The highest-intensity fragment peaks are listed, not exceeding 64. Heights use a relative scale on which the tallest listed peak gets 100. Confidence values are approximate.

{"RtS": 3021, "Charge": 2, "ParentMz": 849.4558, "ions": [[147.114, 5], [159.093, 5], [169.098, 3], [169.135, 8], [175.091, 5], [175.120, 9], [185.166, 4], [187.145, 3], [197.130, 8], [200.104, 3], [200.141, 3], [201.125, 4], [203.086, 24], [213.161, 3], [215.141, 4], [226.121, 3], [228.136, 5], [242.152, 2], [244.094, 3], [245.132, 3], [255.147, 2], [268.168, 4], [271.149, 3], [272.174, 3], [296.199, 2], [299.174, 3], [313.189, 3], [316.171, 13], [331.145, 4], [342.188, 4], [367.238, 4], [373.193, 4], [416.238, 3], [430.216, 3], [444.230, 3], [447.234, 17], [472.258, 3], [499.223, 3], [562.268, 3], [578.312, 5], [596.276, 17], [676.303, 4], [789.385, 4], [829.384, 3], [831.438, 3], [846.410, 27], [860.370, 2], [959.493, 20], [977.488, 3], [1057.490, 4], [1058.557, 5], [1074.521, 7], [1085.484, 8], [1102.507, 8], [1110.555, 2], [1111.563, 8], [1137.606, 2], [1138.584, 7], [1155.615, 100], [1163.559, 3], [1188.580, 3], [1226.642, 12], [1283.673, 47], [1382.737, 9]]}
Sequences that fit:
1) AMLVGAPVIGLNDSGGAR (99%)
Chemical formula: C72H124N22O23S; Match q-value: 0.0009; Neutral mass: 1696.897 Da
Assignments: internal-AP 169.098 | internal-PV-CO 169.135 | a2 175.091 | y1 175.120 | internal-LV-CO 185.166 | internal-PV 197.130 | internal-LN-CO 200.141 | b2 203.086 | internal-LV 213.161 | internal-GAP 226.121 | internal-LN 228.136 | internal-ML 245.132 | internal-APV 268.168 | b3 316.171 | y4-H2O 342.188 | internal-PVIG 367.238 | y5 447.234 | b5 472.258 | y6 562.268 | y12²⁺ 578.312 | y7 676.303 | y8 789.385 | y9-NH3 829.384 | y9 846.410 | y10 959.493 | y11 1058.557 | y12-H2O 1137.606 | y12-NH3 1138.584 | y12 1155.615 | y13 1226.642 | y14 1283.673 | y15 1382.737

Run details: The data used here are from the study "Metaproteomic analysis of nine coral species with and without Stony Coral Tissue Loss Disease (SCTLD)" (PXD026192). For digestion, trypsin was used. Instrument of acquisition: Orbitrap Fusion Lumos.